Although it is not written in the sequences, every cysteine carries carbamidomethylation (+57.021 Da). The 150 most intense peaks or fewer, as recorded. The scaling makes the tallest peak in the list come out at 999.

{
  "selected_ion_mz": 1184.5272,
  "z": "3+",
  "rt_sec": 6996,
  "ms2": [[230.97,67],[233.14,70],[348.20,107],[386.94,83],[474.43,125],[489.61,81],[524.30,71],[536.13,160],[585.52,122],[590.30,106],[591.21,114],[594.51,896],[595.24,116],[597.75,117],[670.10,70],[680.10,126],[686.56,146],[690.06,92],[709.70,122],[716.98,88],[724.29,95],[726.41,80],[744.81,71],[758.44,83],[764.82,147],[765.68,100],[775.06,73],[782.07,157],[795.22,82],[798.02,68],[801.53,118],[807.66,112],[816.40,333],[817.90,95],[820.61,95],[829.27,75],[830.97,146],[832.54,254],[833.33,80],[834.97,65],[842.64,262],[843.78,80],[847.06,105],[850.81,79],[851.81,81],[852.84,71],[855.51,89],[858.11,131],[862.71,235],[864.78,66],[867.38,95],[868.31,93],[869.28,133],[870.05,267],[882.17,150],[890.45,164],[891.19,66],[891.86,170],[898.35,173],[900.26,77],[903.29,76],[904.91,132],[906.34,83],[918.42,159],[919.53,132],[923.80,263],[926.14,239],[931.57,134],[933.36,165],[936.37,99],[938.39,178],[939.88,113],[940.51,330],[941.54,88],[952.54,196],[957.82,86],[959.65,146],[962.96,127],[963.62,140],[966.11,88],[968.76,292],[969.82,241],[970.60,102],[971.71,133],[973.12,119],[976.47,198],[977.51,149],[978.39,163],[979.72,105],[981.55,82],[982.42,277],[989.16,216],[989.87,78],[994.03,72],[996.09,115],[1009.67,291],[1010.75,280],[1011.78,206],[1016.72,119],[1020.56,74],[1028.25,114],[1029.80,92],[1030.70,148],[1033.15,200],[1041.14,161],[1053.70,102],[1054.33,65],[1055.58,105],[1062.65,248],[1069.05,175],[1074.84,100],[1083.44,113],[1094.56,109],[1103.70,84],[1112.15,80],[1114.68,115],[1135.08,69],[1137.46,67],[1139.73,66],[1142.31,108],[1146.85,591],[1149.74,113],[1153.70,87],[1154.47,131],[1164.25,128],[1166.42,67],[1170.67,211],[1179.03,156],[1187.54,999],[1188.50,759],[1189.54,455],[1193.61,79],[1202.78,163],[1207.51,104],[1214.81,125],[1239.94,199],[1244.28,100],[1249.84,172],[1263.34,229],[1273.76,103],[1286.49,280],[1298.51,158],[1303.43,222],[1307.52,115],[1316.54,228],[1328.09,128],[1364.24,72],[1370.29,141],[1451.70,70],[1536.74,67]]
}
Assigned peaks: y4 = 348.20; y7 +DGA = 591.21; y12 = 976.47; y15 +PGG = 1187.54; y15(2+) = 594.51; y16 +E = 1316.54; y16-H2O = 1298.51; a5 = 524.30; y12 iso1 = 977.51
Sequence: LIPLDEECSMDETPYVETLEPGGSGGSPDGAGGSK
Match confidence: strong, 90%
Modified residues: only the fixed ones
Chemical formula: C148H231N37O60S2
Theoretical neutral mass: 3550.5603 Da
Error: -0.2 ppm
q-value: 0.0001
Taxon: Homo sapiens
Measured neutral mass: 3550.560 Da
Stretches of unproven order: L1-L19, P21-G23, S24-P28, D29-A31, G32-K35

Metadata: Origin (species): Homo sapiens. Recorded for this sample: strain: HEK293 Flp-In T-REx; material: centrosome-nucleus complexes; extract: streptavidin pull-down (BioID). Digestion protease: trypsin. Spectra were acquired by CID fragmentation; the instrument was Orbitrap Fusion. MS2 resolution: low (0.5 m/z tolerance).